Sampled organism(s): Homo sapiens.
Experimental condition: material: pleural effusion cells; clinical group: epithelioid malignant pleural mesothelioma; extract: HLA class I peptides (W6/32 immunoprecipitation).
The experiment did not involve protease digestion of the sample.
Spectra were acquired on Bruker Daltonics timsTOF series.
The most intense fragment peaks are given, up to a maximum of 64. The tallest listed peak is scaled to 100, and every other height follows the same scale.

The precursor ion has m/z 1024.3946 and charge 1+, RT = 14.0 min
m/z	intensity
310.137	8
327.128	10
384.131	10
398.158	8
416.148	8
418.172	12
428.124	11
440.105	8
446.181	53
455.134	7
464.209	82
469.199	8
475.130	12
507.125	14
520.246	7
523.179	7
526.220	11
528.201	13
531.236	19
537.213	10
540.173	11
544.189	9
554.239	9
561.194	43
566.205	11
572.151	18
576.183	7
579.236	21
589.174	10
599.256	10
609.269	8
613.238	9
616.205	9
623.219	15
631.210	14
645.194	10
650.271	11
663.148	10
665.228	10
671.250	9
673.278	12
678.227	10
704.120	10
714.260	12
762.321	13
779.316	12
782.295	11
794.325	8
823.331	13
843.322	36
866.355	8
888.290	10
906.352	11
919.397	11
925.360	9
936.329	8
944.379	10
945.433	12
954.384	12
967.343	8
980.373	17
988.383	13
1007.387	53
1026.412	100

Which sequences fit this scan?
NMEADPGQY, firm

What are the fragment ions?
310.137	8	y2
327.128	10	unassigned
384.131	10	unassigned
398.158	8	int. DPGQ
416.148	8	unassigned
418.172	12	unassigned
428.124	11	unassigned
440.105	8	unassigned
446.181	53	unassigned
455.134	7	unassigned
464.209	82	y4
469.199	8	unassigned
475.130	12	unassigned
507.125	14	unassigned
520.246	7	unassigned
523.179	7	unassigned
526.220	11	unassigned
528.201	13	unassigned
531.236	19	unassigned
537.213	10	unassigned
540.173	11	unassigned
544.189	9	unassigned
554.239	9	unassigned
561.194	43	b5
566.205	11	unassigned
572.151	18	unassigned
576.183	7	unassigned
579.236	21	y5
589.174	10	unassigned
599.256	10	unassigned
609.269	8	unassigned
613.238	9	unassigned
616.205	9	unassigned
623.219	15	unassigned
631.210	14	unassigned
645.194	10	unassigned
650.271	11	y6
663.148	10	unassigned
665.228	10	unassigned
671.250	9	unassigned
673.278	12	unassigned
678.227	10	unassigned
704.120	10	unassigned
714.260	12	unassigned
762.321	13	unassigned
779.316	12	y7
782.295	11	unassigned
794.325	8	unassigned
823.331	13	unassigned
843.322	36	b8
866.355	8	unassigned
888.290	10	unassigned
906.352	11	unassigned
919.397	11	unassigned
925.360	9	unassigned
936.329	8	unassigned
944.379	10	unassigned
945.433	12	unassigned
954.384	12	unassigned
967.343	8	unassigned
980.373	17	unassigned
988.383	13	unassigned
1007.387	53	unassigned
1026.412	100	unassigned

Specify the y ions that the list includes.
y2, y4, y5, y6 and y7.

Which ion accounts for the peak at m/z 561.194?
At m/z 561.194: b5, corresponding to the first 5 residues (NMEAD), charge 1+.

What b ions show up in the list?
b5 and b8.